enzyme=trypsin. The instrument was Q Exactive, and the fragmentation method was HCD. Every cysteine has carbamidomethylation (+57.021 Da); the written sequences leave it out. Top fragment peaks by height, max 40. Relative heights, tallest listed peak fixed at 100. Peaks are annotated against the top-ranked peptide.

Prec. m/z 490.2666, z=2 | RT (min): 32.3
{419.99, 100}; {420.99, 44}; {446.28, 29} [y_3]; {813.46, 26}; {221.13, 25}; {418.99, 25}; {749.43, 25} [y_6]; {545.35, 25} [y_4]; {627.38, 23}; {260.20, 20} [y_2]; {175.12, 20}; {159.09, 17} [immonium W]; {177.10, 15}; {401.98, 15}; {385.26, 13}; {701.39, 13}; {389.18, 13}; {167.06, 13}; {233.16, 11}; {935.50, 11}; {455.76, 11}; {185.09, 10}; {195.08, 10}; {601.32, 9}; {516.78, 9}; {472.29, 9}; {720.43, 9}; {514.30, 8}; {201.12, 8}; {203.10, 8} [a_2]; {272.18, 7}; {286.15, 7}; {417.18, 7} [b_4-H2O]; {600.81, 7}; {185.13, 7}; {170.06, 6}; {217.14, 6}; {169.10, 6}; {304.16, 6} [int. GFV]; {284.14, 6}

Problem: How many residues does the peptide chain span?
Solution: It has 8 residues.

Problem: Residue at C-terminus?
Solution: Lysine, i.e. K.

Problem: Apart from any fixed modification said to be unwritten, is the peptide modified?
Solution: No reportable modification.

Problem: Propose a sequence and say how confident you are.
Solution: ETGFVWLK
Confidence: 0.98
Also possible: nothing close

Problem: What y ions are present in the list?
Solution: y2, y3, y4 and y6.

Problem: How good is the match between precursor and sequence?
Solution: The calculated m/z equals 490.2660; accordingly, the error equals +1.2 ppm.

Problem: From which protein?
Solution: Uncharacterized protein LOC104229222 (LOC104229222, A0A1U7WNG3, Nicotiana sylvestris), residues 54 to 61 (not unique: other genes encoding it, 1).